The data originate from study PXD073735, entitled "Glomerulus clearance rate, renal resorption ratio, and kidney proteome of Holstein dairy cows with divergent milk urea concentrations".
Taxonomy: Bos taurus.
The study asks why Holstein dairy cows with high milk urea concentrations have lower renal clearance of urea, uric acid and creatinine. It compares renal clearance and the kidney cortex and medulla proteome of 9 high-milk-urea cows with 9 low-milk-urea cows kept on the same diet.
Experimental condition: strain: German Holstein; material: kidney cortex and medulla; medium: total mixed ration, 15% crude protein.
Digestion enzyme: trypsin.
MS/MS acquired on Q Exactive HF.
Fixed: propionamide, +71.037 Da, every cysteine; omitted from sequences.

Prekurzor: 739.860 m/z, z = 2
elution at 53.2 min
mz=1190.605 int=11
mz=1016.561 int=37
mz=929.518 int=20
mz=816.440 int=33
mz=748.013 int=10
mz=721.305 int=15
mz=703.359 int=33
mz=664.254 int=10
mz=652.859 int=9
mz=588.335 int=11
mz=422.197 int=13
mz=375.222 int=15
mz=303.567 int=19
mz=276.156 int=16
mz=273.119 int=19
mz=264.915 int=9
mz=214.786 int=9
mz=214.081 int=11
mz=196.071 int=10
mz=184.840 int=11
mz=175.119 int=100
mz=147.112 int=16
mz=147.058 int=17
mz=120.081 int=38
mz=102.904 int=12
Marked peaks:
y1 +K: 147.112
y2 +E: 276.156
y3 +V: 375.222
y5 +NV: 588.335
y6 +D: 703.359
y7 +L: 816.440
y8 +L: 929.518
y9 +S: 1016.561
y10 +C: 1190.605
b3-H2O: 214.081
Proposed sequence: GSSGCSLLDNVVEK, secure
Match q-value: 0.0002
From protein: SCGB2A2 protein (SCGB2A2, A6QPK0)
Organism: Bos taurus
Observed mass: 1477.705 Da
Specificity: one end was not made by the enzyme
Residues the ladder does not order: G1-G4, N10-V11